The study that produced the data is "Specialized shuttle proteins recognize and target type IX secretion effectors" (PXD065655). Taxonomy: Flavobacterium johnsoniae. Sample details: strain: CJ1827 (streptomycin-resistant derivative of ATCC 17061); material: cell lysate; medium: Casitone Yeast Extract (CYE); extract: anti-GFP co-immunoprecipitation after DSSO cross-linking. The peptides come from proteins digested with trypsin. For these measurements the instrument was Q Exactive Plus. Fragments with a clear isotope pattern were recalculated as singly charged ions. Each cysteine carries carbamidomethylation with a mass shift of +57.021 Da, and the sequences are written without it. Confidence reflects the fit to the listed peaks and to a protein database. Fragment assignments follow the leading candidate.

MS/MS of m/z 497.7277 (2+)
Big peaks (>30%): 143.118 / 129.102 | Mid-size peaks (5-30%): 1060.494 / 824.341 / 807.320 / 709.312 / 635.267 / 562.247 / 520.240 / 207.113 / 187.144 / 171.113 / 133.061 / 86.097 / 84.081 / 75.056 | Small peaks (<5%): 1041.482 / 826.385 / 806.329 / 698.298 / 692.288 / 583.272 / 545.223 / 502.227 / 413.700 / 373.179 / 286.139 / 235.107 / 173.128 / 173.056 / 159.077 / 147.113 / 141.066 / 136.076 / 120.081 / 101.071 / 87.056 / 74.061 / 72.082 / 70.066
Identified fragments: 133.061 y1, 562.247 y5, 709.312 y6, 824.341 y7, 171.113 b2, 286.139 b3, 173.056 y2-NH3, 545.223 y5-NH3, 692.288 y6-NH3, 806.329 y7-H2O, 807.320 y7-NH3, 143.118 a2, 520.240 internal DFKE, 84.081 imm(K-NH3), 86.097 imm(L/I), 87.056 imm(N), 120.081 imm(F)
First choice: GIDFKEDGN
Probability correct: 0.99
Formula: C42H63N11O17; Theoretical neutral mass: 993.4403 Da; Precursor mass error: +0.5 ppm; Backbone bonds with an ion: 4 of 8; Source protein: Green fluorescent protein (GFP, P42212); Residues: 127-135; Organism: Aequorea victoria; Observed mass: 993.441 Da